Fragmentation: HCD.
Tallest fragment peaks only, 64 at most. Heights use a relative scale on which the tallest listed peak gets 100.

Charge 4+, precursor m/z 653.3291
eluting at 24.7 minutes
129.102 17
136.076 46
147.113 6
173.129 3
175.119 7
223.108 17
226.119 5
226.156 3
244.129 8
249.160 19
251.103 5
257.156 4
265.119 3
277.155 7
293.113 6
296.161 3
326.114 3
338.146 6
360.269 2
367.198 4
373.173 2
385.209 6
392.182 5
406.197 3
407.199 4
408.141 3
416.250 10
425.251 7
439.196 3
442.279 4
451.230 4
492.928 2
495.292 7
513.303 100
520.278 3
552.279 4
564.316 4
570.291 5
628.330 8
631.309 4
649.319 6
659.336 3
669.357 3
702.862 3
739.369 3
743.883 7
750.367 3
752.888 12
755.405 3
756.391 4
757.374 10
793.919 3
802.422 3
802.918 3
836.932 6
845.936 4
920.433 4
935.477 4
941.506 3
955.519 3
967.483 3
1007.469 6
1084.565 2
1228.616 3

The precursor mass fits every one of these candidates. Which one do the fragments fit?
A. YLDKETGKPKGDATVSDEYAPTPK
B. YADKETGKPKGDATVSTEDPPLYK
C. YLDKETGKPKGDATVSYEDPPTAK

Answer C: YLDKETGKPKGDATVSYEDPPTAK. Matches among the b and y ions: 14 for A, 1 for B and 17 for C.

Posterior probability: 99%
Annotated peaks: 129.102 is y1-H2O; 136.076 is immonium Y; 147.113 is y1; 223.108 is int. SY-CO; 226.156 is int. KP; 244.129 is int. DK; 249.160 is a2; 251.103 is int. SY; 257.156 is y5++; 265.119 is int. YE-CO; 277.155 is b2; 293.113 is int. YE; 296.161 is int. PPT; 367.198 is int. PPTA; 373.173 is int. DKE; 392.182 is b3; 408.141 is int. YED; 416.250 is y4; 495.292 is y5-H2O; 513.303 is y5; 520.278 is b4; 570.291 is int. PKGDAT; 628.330 is y6; 631.309 is b5-H2O; 649.319 is b5; 739.369 is y7-H2O; 743.883 is b14-H2O++; 750.367 is b6; 752.888 is b14++; 757.374 is y7; 802.422 is b15++; 802.918 is b15++ isotope; 836.932 is b16-H2O++; 845.936 is b16++; 920.433 is y8; 935.477 is b8; 1007.469 is y9